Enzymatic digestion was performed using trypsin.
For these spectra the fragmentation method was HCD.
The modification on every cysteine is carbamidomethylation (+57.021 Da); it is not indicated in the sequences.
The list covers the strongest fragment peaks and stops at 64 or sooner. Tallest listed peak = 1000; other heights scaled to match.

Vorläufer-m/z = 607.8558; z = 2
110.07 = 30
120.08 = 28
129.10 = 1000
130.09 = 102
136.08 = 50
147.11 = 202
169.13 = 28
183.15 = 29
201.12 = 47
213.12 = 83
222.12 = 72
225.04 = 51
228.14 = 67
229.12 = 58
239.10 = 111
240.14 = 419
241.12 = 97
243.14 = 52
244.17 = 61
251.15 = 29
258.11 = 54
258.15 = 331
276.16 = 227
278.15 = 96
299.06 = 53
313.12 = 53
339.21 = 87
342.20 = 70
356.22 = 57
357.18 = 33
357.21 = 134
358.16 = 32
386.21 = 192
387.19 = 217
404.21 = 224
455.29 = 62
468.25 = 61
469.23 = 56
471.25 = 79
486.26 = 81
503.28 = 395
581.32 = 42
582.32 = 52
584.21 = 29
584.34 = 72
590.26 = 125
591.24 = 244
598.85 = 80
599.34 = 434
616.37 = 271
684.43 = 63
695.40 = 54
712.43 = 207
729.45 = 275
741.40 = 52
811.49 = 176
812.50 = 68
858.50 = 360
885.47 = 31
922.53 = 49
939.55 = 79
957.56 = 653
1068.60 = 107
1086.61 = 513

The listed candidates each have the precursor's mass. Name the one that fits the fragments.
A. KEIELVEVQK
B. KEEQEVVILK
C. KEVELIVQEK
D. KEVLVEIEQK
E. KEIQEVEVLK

C, which is KEVELIVQEK. Matches among the b and y ions: 7 for A, 6 for B, 17 for C, 9 for D and 5 for E.

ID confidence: 0.99
What each peak is: y1 at 147.11 | y2 at 276.16 | y3 at 404.21 | y4 at 503.28 | y5 at 616.37 | y6 at 729.45 | y7 at 858.50 | y8 at 957.56 | y9 at 1086.61 | b2 at 258.15 | b3 at 357.21 | b4 at 486.26 | b5 at 599.34 | b6 at 712.43 | b7 at 811.49 | b8 at 939.55 | b9 at 1068.60 | y1-H2O at 129.10 | y1-NH3 at 130.09 | y3-H2O at 386.21 | y3-NH3 at 387.19 | y6-H2O²⁺ at 356.22 | b2-H2O at 240.14 | b2-NH3 at 241.12 | b3-H2O at 339.21 | b4-H2O at 468.25 | b4-NH3 at 469.23 | b6-NH3 at 695.40 | b8-NH3 at 922.53 | a6 at 684.43 | prec-H2O²⁺ at 598.85 | int. EV-CO at 201.12 | int. VQ at 228.14 | int. EV at 229.12 | int. EL at 243.14 | int. QE at 258.11 | int. VEL at 342.20 | int. VQE at 357.18 | int. EVE at 358.16 | int. VELI at 455.29 | int. EVEL at 471.25